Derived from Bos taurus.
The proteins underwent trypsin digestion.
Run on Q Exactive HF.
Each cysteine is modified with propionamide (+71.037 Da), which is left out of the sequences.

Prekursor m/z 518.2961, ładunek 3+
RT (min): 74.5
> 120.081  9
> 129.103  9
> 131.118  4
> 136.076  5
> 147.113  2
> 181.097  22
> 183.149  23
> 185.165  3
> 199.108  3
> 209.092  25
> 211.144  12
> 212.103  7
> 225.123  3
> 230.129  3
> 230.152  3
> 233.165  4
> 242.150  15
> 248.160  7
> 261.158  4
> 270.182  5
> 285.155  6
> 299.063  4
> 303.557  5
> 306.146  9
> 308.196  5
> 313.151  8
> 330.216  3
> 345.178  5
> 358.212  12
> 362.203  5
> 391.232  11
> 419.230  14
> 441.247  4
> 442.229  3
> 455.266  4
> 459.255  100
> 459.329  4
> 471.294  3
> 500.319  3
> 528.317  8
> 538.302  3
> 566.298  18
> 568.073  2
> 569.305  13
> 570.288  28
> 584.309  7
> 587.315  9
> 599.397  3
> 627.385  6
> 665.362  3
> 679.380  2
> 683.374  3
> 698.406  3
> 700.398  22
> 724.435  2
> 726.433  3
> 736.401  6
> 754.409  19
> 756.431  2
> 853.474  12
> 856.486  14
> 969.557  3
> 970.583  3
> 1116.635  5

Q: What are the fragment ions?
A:
y1: 147.113
y2: 248.160
y3: 362.203
y4: 459.255
y4(2+): 230.129
y5: 587.315
y6: 700.398
y8: 856.486
y9: 969.557
y10: 1116.635
b5: 584.309
b7: 754.409
b8: 853.474
y1-H2O: 129.103
y2-H2O: 230.152
y3-NH3: 345.178
y4-H2O: 441.247
y4-NH3: 442.229
y5-H2O: 569.305
y5-NH3: 570.288
y5-H2O(2+): 285.155
y6-NH3: 683.374
y7-H2O(2+): 391.232
b2-H2O: 209.092
b3-H2O: 306.146
b4-H2O: 419.230
b5-H2O: 566.298
b6-H2O: 679.380
b7-H2O: 736.401
a2: 199.108
int(PL-CO): 183.149
int(PL): 211.144
int(PN): 212.103
int(LF-CO): 233.165
int(LQ): 242.150
int(LF): 261.158
int(LGV): 270.182
int(PPL): 308.196
int(PNT): 313.151
int(PLF): 358.212
int(PPLF): 455.266
int(PLFL): 471.294
int(PLFLG): 528.317
int(PLFLGV): 627.385
Imm-F: 120.081

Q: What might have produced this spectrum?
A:
1. EPPLFLGVLQPNTK | 99%

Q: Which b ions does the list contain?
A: b5, b7 and b8.